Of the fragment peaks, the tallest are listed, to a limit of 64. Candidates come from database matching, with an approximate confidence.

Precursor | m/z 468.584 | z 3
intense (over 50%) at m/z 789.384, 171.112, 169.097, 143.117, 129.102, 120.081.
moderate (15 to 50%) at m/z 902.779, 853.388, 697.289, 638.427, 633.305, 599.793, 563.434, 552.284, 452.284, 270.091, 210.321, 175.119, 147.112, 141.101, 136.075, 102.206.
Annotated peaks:
  175.119 y1 +R
  853.388 y7
  171.112 b2 +VA
  452.284 b5 +LPA
  633.305 y5-CH4SO
  143.117 a2
Rank 1: VALPAVGVM[+15.9949]DM[+15.9949]LR (highly likely, 90%)
Formula: C60H106N16O18S2; Monoisotopic mass: 1402.7312 Da; Explained intensity: 29%; Cleavages seen: 4 of 12; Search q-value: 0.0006; Order not fixed by the main ion series: V1-A2, L3-A5, G7-L12

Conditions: The sample analysed here came from Flavobacterium johnsoniae. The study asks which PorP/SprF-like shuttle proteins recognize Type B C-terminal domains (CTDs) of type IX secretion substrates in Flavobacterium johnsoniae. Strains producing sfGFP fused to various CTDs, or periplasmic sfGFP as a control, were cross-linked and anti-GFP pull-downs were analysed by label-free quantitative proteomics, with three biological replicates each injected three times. Sample conditions: strain: CJ1827 (streptomycin-resistant derivative of ATCC 17061); material: cell lysate; medium: Casitone Yeast Extract (CYE); extract: anti-GFP co-immunoprecipitation after DSSO cross-linking. The peptides come from proteins digested with trypsin. What were the spectra measured on? Q Exactive Plus. Peaks come from MaxQuant's processed lists, in which most multiply charged fragments are given as 1+.